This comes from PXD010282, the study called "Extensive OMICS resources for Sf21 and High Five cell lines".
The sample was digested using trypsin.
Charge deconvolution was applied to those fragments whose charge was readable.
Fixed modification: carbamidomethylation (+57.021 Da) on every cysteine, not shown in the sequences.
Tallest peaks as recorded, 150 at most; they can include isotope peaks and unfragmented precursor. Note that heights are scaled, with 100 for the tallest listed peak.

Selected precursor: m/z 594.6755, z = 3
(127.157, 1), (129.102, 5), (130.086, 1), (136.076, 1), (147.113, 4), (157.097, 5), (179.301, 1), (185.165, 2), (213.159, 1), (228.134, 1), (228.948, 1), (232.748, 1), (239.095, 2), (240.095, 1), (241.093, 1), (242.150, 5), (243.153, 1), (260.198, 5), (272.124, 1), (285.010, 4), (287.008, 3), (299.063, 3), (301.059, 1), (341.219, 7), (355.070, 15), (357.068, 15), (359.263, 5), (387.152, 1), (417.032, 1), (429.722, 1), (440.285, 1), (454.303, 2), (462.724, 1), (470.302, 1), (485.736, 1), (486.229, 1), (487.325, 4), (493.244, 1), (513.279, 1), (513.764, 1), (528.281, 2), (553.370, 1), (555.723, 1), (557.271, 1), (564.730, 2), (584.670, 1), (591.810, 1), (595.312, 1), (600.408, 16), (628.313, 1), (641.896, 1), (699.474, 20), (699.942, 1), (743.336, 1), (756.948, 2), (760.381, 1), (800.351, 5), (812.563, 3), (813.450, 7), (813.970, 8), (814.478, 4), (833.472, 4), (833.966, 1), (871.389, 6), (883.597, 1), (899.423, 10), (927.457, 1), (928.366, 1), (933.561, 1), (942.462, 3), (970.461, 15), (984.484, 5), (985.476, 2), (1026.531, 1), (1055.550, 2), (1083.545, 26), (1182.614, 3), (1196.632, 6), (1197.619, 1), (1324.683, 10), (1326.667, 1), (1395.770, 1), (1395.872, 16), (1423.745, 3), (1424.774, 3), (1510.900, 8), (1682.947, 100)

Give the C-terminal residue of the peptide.
The residue is lysine (K).

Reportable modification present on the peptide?
None to report.

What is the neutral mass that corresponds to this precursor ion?
Neutral mass = 3 × (m/z − 1.00728) = 1781.005 Da.

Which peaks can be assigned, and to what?
147.113  y1
260.198  y2
359.263  y3
487.325  y4
600.408  y5
699.474  y6
812.563  y7
883.597  y8
641.896  y11(2+)
1395.872  y12
1510.900  y13
1682.947  y15
157.097  b2
272.124  b3
387.152  b4
899.423  b8
970.461  b9
485.736  b9(2+)
1083.545  b10
1182.614  b11
591.810  b11(2+)
1423.745  b13
130.086  y1-NH3
470.302  y4-NH3
833.472  y15-NH3(2+)
129.102  a2
942.462  a9
1055.550  a10
1395.770  a13
185.165  internal-LV-CO
213.159  internal-LV
228.134  internal-QV
242.150  internal-LQ
341.219  internal-VLQ
440.285  internal-VLQV
454.303  internal-LVLQ
513.279  internal-DLRQ
243.153  internal-LQ isotope
833.966  y15-NH3(2+) isotope

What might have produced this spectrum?
VGDDLRQDALVLQVIK
Chance of being right: 0.99
Not ruled out: -

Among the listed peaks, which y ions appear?
y1, y2, y3, y4, y5, y6, y7, y8, y11, y12, y13 and y15.

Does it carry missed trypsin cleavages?
Missed after R6; count 1.

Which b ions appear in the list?
b2, b3, b4, b8, b9, b10, b11 and b13.